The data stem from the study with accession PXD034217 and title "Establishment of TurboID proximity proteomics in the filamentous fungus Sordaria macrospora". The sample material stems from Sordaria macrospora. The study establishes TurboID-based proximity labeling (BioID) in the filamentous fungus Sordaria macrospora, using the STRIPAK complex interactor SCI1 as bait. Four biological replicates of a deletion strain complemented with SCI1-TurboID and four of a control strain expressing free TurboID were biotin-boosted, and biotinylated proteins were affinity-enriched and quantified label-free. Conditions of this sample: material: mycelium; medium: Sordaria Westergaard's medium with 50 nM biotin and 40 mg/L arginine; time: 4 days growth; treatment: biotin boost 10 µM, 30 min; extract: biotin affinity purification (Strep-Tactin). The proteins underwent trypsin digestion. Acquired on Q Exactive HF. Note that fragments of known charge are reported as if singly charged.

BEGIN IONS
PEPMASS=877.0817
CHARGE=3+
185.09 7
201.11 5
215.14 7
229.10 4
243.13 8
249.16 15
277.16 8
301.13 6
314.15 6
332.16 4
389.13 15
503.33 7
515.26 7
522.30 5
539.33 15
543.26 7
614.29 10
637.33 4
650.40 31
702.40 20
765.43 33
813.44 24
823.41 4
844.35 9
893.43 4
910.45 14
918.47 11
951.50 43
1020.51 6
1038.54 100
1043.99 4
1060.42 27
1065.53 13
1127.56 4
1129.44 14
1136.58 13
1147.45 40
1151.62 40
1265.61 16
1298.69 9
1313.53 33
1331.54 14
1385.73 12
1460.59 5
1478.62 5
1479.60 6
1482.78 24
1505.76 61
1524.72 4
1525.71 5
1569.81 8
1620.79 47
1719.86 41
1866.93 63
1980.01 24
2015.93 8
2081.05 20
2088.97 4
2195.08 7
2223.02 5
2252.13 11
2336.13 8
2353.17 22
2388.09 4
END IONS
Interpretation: IEYHADDTDSPSFLSWDFSLRK
Probability: 0.99
Chemical formula: C119H169N29O39 | Calculated mass: 2628.2132 Da | Mass error: +3.8 ppm | Residues whose order the peaks leave open: I1-E2, Y3-H4, T8-D9, S19-K22
Ions assigned:
m/z 185.09: internal SP
m/z 215.14: a2+
m/z 243.13: b2+
m/z 301.13: internal YH
m/z 314.15: internal PSF-H2O
m/z 332.16: internal PSF
m/z 503.33: y4+
m/z 515.26: a4+
m/z 543.26: b4+
m/z 614.29: b5+
m/z 650.40: y5+
m/z 765.43: y6+
m/z 844.35: b7+
m/z 893.43: y15++
m/z 951.50: y7+
m/z 1020.51: y8-H2O+
m/z 1038.54: y8+
m/z 1043.99: y18++
m/z 1060.42: b9+
m/z 1129.44: b10-H2O+
m/z 1147.45: b10+
m/z 1151.62: y9+
m/z 1298.69: y10+
m/z 1313.53: b12-H2O+
m/z 1331.54: b12+
m/z 1385.73: y11+
m/z 1460.59: b13-H2O+
m/z 1478.62: b13+
m/z 1482.78: y12+
m/z 1569.81: y13+
m/z 2015.93: y17+